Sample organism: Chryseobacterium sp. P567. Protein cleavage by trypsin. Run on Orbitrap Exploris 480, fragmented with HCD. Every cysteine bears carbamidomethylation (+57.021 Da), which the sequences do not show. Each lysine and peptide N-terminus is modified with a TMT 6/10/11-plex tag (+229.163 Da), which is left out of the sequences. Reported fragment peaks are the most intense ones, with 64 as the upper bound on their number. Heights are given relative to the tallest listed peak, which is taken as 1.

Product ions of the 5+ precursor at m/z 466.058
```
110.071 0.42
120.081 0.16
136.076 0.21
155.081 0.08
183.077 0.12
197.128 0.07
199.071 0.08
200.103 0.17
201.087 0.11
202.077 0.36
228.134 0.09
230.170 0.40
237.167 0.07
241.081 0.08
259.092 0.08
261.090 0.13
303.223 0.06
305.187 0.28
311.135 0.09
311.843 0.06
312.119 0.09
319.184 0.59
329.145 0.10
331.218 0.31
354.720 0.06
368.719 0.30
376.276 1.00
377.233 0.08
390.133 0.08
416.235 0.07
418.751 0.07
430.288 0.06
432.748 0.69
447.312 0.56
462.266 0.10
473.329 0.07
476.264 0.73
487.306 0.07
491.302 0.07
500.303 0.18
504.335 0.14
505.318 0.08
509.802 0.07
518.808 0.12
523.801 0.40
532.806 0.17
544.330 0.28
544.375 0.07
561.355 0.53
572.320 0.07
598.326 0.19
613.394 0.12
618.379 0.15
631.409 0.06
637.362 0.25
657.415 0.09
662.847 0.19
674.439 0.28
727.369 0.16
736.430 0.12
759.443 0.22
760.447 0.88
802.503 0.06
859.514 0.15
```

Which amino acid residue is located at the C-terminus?
Lysine, written K.

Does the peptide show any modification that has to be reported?
No modifications to list.

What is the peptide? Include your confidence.
AQAHVQSIMEEAQLNAK
Confidence in the match: 0.99
Next best: none

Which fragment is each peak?
- 376.276: y1
- 447.312: y2
- 561.355: y3
- 674.439: y4
- 802.503: y5
- 500.303: b3
- 637.362: b4
- 319.184: b4++
- 736.430: b5
- 368.719: b5++
- 432.748: b6++
- 476.264: b7++
- 532.806: b8++
- 598.326: b9++
- 662.847: b10++
- 727.369: b11++
- 430.288: y2-NH3
- 544.330: y3-NH3
- 657.415: y4-NH3
- 523.801: b8-H2O++
- 183.077: int EA-H2O
- 200.103: int QA
- 201.087: int EA
- 228.134: int VQ
- 241.081: int EE-H2O
- 259.092: int EE
- 261.090: int ME
- 311.135: int EAQ-H2O
- 329.145: int EAQ
- 390.133: int MEE
- 110.071: immonium H
- 230.170: cleaved tag

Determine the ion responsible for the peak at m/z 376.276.
m/z 376.276: y1, the last residue (K), charge 1+.

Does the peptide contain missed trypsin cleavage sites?
There are none.

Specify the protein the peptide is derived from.
Ribonuclease Y (rny, A0AAJ1R4K1, Chryseobacterium gambrini), residues 173 to 189.

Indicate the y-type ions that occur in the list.
y1, y2, y3, y4 and y5.